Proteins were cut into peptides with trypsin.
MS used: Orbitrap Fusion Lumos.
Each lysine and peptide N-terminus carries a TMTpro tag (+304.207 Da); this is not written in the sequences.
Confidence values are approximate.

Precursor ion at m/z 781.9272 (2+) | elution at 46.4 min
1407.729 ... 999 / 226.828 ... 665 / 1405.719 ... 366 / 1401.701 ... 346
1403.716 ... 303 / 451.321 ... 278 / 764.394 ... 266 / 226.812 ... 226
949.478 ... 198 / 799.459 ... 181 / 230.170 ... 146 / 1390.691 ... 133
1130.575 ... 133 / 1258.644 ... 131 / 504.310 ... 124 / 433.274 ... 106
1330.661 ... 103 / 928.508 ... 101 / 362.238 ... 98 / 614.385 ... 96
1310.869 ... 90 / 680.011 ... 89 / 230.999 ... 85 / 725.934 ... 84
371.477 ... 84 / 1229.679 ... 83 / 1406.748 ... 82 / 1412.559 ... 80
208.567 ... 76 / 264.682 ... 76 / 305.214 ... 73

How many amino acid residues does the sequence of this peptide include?
Number of residues: 9.

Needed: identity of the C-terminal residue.
Lysine (K).

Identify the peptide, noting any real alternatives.
GAAMEGQYK (almost certain, 99%)

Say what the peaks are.
* 451.321 = y1 +K
* 614.385 = y2 +Y
* 799.459 = y4 +GQ
* 928.508 = y5 +E
* 362.238 = b1 +G
* 433.274 = b2 +A
* 504.310 = b3 +A
* 764.394 = b5 +ME
* 949.478 = b7 +GQ
* 305.214 = cleaved tag

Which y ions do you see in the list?
y1, y2, y4 and y5.

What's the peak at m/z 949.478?
The peak at m/z 949.478 comes from b7, that is, the first 7 residues (GAAMEGQ), charge 1+.

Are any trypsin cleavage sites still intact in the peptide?
No missed cleavages.

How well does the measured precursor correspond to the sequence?
Since the calculated m/z is 781.9283, the error works out to -1.4 ppm.